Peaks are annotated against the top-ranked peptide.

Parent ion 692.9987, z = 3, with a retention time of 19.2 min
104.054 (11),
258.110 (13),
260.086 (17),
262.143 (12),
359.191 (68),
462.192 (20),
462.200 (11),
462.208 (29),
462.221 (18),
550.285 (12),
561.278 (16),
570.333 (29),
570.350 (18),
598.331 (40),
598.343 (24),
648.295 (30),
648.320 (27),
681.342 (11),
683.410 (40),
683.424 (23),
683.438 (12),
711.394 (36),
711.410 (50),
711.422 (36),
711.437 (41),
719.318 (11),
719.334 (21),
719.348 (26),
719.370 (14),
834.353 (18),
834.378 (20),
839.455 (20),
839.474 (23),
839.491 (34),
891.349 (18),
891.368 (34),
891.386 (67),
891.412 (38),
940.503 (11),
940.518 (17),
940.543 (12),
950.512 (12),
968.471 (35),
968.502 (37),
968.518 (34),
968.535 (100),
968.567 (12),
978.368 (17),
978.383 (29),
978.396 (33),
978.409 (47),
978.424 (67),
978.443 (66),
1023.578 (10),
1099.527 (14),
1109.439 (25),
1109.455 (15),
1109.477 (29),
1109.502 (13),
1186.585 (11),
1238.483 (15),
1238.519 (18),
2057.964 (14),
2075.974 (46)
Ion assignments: 262.143 = y2, 359.191 = y3, 462.200 = y4, 561.278 = y5, 648.295 = y6, 719.334 = y7, 834.378 = y8, 891.386 = y9, 978.424 = y10, 1109.455 = y11, 1238.519 = y12, 598.331 = b6, 711.410 = b7, 839.474 = b8, 968.518 = b9, 1099.527 = b10, 550.285 = b10^2, 1186.585 = b11, 950.512 = b9-H2O, 570.333 = a6, 683.424 = a7, 940.518 = a9, 260.086 = int(SGD), 104.054 = immonium M
Candidate: SPSRGLIQEMSGDASVCPDK (high, 99%)
Modifications: none; Chemical formula: C84H141N25O32S2; Monoisotopic mass: 2075.9616 Da; Error: +6.1 ppm; Matched intensity: 37%; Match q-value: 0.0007; Protein: Semaphorin-4D (SEMA4D, Q92854); Location: 537-556; Species: Homo sapiens; Observed mass: 2075.974 Da; Stretches of unproven order: S1-L6, D19-K20

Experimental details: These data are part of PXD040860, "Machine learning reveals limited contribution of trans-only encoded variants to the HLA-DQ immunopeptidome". This one is from Homo sapiens. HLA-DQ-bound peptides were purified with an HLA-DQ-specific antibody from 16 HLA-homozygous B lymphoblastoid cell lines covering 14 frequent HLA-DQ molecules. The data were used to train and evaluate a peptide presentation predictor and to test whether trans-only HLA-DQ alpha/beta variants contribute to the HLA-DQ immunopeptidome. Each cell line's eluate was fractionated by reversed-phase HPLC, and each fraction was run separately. Experimental condition: run type: fraction series; strain: IHW09075; material: HLA-homozygous B lymphoblastoid cells; medium: RPMI with 15% fetal bovine serum and sodium pyruvate; extract: HLA-DQ-bound peptides (SPVL3 antibody affinity eluate); fraction: RP-HPLC fraction 21. The peptides were measured without protease digestion. Spectra from TripleTOF 5600.